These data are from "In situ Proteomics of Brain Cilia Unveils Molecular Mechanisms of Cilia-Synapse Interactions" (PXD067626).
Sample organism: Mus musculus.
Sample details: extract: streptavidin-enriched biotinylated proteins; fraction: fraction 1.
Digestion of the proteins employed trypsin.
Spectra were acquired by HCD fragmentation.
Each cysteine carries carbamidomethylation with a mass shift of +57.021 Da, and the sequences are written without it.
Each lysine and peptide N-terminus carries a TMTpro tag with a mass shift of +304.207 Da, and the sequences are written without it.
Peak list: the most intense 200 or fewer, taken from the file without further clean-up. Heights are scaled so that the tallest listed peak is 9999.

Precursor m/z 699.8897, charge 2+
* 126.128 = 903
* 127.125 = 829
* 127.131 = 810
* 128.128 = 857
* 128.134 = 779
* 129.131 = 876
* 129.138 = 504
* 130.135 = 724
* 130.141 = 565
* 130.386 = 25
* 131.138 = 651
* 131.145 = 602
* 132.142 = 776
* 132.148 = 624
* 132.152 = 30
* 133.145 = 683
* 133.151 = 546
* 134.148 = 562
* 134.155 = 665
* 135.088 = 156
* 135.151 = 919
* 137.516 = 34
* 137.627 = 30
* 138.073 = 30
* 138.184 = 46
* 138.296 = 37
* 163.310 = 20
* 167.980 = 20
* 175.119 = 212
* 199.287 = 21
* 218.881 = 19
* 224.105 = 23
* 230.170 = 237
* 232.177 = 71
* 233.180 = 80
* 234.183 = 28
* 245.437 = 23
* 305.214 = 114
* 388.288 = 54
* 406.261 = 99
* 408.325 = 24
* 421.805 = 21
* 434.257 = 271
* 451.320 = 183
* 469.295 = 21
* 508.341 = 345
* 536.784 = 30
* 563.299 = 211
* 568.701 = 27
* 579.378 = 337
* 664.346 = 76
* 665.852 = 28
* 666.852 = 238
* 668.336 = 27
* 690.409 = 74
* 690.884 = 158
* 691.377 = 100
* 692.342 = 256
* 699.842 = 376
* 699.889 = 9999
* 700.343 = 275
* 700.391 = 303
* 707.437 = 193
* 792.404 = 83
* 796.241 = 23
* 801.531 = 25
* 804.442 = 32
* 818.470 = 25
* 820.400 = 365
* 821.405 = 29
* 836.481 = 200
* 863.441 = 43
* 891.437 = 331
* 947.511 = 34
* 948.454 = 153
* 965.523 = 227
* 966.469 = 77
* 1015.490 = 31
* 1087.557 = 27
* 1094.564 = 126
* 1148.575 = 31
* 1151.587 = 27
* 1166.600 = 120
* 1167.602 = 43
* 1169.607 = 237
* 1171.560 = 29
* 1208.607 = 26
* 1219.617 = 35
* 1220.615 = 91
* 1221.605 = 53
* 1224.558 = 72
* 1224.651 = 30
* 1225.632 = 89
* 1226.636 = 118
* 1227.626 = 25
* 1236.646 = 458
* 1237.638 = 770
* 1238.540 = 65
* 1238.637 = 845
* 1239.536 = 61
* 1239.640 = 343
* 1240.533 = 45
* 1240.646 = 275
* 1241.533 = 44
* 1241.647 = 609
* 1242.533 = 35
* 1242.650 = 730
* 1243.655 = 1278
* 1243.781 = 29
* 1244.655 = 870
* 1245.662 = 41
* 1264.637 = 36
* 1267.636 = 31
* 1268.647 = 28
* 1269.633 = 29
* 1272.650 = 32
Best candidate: EEEQAGK
Confidence: 0.99
Explained intensity: 73% | Backbone bonds with an ion: 6 of 6 | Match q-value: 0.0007 | Neutral mass: 1397.765 Da
Ions assigned: 126.128 [reporter] | 127.125 [reporter] | 127.131 [reporter] | 128.128 [reporter] | 128.134 [reporter] | 129.131 [reporter] | 129.138 [reporter] | 130.135 [reporter] | 130.141 [reporter] | 131.138 [reporter] | 131.145 [reporter] | 132.142 [reporter] | 132.148 [reporter] | 132.152 [reporter] | 133.145 [reporter] | 133.151 [reporter] | 134.148 [reporter] | 134.155 [reporter] | 135.151 [reporter] | 305.214 [cleaved tag] | 406.261 [a1] | 434.257 [b1] | 451.320 [y1] | 508.341 [y2] | 563.299 [b2] | 579.378 [y3] | 664.346 [a3] | 690.409 [y4-NH3] | 690.884 [precursor-H2O++] | 691.377 [precursor-NH3++] | 692.342 [b3] | 699.889 [precursor++] | 700.391 [precursor++ M+1] | 707.437 [y4] | 792.404 [a4] | 818.470 [y5-H2O] | 820.400 [b4] | 821.405 [b4 M+1] | 836.481 [y5] | 863.441 [a5] | 891.437 [b5] | 947.511 [y6-H2O] | 948.454 [b6] | 965.523 [y6]